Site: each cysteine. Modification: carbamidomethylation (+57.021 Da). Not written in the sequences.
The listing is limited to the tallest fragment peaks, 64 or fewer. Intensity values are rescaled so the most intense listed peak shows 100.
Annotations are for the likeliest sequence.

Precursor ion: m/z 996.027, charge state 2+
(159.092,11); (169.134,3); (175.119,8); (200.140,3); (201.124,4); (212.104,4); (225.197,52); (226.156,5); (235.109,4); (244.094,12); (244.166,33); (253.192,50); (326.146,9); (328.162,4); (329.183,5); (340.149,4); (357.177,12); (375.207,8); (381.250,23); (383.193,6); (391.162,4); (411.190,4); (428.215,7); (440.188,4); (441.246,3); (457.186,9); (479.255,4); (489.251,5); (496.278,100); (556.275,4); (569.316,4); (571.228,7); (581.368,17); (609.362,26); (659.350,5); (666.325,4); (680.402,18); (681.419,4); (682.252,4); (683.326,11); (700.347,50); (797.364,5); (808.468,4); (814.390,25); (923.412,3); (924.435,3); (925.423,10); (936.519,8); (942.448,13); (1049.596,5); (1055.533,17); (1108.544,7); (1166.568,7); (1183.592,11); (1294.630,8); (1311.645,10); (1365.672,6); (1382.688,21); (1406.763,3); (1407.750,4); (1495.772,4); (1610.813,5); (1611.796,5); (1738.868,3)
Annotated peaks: {"y2 +PK": 244.166, "y3 +M": 375.207, "y4 +N": 489.251, "y6 +PN": 700.347, "y7 +N": 814.390, "y8 +Q": 942.448, "y9 +L": 1055.533, "y10 +Q": 1183.592, "y11 +Q": 1311.645, "y12 +A": 1382.688, "y13 +I": 1495.772, "y14 +D": 1610.813, "y15 +Q": 1738.868, "b2 +[+26.0157]-IL": 253.192, "b3 +Q": 381.250, "b4 +D": 496.278, "b5 +I": 609.362, "b6 +A": 680.402, "b8 +QQ": 936.519, "b9 +L": 1049.596, "y2-H2O": 226.156, "y6-NH3": 683.326, "y7-NH3": 797.364, "y8-NH3": 925.423, "y10-NH3": 1166.568, "y11-NH3": 1294.630, "y12-NH3": 1365.672, "b4-NH3": 479.255, "a2": 225.197, "a5": 581.368, "internal NP": 212.104, "internal QD": 244.094, "internal NPN": 326.146, "internal AQQ": 328.162, "internal LQD": 357.177, "internal QDIA": 428.215, "internal NPNN": 440.188, "internal IAQQ": 441.246, "internal PNNM": 457.186}
Likeliest peptide: [+26.0157]-ILQDIAQQLQNPNNMPK
Probability: 90%
Other contenders: none
Monoisotopic mass: 1990.0306 Da | Explained intensity: 84% | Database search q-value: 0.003 | Precursor neutral mass: 1990.039 Da | Order not fixed by the main ion series: I1-L2, P12-N13, P16-K17

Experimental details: The analysed material came from Bombyx mori. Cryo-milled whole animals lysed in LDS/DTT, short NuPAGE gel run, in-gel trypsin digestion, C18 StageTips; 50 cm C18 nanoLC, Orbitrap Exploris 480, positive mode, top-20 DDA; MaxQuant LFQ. Sample conditions: material: whole animal; time: egg, freshly laid (white); stage: egg. Proteolysis: trypsin. Mass spectrometer Orbitrap Exploris 480, fragmentation HCD.